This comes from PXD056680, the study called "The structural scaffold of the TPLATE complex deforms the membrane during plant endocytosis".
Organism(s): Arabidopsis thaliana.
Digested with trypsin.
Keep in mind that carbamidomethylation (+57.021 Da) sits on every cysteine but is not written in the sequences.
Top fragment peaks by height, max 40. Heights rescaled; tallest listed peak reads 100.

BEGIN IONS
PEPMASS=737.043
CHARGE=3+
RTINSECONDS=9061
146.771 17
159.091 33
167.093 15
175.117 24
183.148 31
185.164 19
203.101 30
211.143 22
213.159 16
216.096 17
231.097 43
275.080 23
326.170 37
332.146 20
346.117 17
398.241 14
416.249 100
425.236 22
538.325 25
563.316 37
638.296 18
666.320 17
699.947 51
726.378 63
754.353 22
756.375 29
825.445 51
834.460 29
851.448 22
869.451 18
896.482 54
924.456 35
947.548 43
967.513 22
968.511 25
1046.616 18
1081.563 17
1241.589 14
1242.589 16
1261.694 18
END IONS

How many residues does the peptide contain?
Length: 20 residues.

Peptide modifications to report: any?
No modification to report.

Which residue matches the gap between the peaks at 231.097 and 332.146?
The spacing comes out at 101.049. That corresponds to threonine (T), residue mass 101.048.

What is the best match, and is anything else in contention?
{"TETPLDVLVCNAAVYFPTAK": "near certain"}

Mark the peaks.
y4 at 416.249 | y5 at 563.316 | y6 at 726.378 | y7 at 825.445 | y8 at 896.482 | y9 at 967.513 | y10 at 1081.563 | y11 at 1241.589 | b2 at 231.097 | b3 at 332.146 | b7 at 756.375 | b8 at 869.451 | b9 at 968.511 | b11 at 1242.589 | y4-H2O at 398.241 | b8-H2O at 851.448 | a2 at 203.101 | internal PL-CO at 183.148 | internal VL-CO at 185.164 | internal PL at 211.143 | internal VL at 213.159 | internal CN at 275.080 | internal PLD at 326.170 | internal CNA at 346.117 | internal PLDV at 425.236

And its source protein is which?
Protochlorophyllide reductase B, chloroplastic (PORB, P21218), residues 163 to 182 (other genes whose proteins hold it: 1).

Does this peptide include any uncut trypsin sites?
There are none.